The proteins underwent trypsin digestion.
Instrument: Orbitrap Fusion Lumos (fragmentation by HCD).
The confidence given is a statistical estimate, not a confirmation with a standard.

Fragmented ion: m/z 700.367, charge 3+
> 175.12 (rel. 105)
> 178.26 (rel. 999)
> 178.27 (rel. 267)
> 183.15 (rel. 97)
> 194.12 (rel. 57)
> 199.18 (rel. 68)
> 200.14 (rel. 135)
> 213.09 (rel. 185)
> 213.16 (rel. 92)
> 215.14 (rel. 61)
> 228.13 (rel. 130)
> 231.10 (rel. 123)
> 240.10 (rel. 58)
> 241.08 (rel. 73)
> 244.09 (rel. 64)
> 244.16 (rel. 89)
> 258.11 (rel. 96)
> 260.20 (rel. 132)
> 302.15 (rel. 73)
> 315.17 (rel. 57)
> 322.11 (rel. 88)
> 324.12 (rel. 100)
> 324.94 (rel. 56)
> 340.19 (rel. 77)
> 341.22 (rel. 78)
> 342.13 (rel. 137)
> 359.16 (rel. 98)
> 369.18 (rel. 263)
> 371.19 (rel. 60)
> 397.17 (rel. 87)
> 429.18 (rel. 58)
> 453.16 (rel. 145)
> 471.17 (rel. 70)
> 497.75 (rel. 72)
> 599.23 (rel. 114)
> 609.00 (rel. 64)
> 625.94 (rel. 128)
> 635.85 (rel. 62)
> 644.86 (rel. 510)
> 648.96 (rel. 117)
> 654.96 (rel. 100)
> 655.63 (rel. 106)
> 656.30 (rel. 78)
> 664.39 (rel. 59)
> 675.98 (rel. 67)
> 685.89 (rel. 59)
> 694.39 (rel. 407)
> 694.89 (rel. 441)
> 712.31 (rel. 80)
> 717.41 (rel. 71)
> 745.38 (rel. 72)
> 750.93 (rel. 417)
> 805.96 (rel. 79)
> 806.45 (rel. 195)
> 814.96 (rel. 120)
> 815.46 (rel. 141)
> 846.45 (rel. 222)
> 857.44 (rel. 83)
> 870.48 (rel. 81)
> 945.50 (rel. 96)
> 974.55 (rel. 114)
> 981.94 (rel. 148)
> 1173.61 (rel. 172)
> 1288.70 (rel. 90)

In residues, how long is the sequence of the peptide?
A total of 18 residues.

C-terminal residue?
K, lysine.

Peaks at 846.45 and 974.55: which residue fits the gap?
The interval measures 128.10 and matches lysine (K), residue mass 128.09.

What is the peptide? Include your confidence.
[Gln->pyro-Glu]-QETEQLVSNLKEENTLLK [99%]

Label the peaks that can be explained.
213.09 is a2, 241.08 is b2, 260.20 is y2, 315.17 is int(SNL), 324.12 is b3-H2O, 341.22 is int(QLV), 342.13 is b3, 359.16 is int(TEQ), 371.19 is int(EQL), 453.16 is b4-H2O, 471.17 is b4, 599.23 is b5, 635.85 is y11-H2O^2+, 644.86 is y11^2+, 685.89 is y12-NH3^2+, 694.39 is y12^2+, 694.89 is y12^2+ M+1, 712.31 is b6, 717.41 is y6, 750.93 is y13^2+, 805.96 is y14-H2O^2+, 806.45 is y14-NH3^2+, 814.96 is y14^2+, 815.46 is y14^2+ M+1, 846.45 is y7, 870.48 is y15-H2O^2+, 974.55 is y8, 1288.70 is y11

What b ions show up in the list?
b2, b3, b4, b5 and b6.